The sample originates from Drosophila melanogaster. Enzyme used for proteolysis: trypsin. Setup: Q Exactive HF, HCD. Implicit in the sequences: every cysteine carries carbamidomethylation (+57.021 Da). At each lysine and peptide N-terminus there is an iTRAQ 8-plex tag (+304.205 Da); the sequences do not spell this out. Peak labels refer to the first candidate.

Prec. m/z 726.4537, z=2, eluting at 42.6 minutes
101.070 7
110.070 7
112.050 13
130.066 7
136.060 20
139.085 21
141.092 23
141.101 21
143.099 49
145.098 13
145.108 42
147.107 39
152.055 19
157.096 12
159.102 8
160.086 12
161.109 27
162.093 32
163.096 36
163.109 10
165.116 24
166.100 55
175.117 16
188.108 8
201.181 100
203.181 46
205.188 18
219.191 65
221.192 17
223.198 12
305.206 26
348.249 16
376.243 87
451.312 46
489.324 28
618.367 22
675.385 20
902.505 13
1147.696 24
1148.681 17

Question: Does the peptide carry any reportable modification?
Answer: Nope.

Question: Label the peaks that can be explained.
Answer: {"a1": 348.249, "b1": 376.243, "y1": 451.312, "b3": 618.367, "b4": 675.385}

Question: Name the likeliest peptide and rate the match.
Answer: ALEGINVK
Probability: 0.95

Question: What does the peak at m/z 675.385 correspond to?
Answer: The identity of the m/z 675.385 peak is b4: the first 4 residues (ALEG), charge 1+.

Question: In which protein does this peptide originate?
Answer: Large ribosomal subunit protein P1 (RpLP1, P08570), residues 50 to 57.

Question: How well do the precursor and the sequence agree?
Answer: Using the theoretical m/z of 726.4557, one obtains an error of -2.8 ppm.